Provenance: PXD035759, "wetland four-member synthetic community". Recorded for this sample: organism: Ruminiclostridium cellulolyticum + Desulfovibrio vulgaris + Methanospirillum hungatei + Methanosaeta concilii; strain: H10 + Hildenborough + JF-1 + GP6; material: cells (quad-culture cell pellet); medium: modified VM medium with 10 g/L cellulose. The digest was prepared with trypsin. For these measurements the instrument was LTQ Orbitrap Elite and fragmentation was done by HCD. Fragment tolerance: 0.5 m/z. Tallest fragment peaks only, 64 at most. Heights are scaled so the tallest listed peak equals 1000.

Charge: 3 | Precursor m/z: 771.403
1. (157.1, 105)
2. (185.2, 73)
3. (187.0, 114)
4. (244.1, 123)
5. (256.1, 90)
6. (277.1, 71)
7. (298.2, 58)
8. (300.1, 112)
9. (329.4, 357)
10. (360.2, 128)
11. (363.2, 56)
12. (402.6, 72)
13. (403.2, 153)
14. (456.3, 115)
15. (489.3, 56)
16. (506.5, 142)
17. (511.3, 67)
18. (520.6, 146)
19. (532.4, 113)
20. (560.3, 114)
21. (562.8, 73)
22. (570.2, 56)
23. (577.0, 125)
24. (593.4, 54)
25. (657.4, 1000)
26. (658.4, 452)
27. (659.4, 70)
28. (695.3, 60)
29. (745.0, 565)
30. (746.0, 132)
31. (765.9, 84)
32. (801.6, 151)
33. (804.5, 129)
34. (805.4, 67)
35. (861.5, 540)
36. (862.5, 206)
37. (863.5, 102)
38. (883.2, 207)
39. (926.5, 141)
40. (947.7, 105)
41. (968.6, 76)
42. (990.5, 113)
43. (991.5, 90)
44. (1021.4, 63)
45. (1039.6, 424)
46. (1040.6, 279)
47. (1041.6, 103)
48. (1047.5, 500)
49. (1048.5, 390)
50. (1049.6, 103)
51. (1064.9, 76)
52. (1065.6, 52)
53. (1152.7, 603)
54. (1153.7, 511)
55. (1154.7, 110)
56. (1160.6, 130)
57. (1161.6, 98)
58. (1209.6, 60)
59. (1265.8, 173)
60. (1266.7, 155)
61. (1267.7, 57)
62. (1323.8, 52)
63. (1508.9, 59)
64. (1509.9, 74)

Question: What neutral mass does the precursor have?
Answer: The neutral mass is 2311.187 Da, from (m/z − 1.00728) × 3.

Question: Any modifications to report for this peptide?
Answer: Modifications to report: none.

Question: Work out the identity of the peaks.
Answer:
y4 360.2
y5 +E 489.3
y7 +PA 657.4
y7^2 329.4
y8 +F 804.5
y9 +G 861.5
y10 +E 990.5
y11 +G 1047.5
y12 +L 1160.6
y20^2 1064.9
b2 +AL 185.2
b3 +D 300.1
b8 926.5
b9 +L 1039.6
b9^2 520.6
b10 +L 1152.7
b10^2 577.0
b11 +L 1265.8
b14 +GEG 1508.9
a2 157.1
a5 532.4
y6 or b5 560.3
y7 isotope 658.4
y8 isotope 805.4
y9 isotope 862.5
y10 isotope 991.5
b9 isotope 1040.6
y11 isotope 1048.5
b10 isotope 1153.7
y12 isotope 1161.6
b11 isotope 1266.7

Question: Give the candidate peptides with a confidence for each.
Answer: ALDFLNHDLLLGEGFPAEGGVK (prob. 0.99)

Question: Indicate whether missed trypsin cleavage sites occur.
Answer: There are none.

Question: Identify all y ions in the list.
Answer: y4, y5, y7, y8, y9, y10, y11, y12 and y20.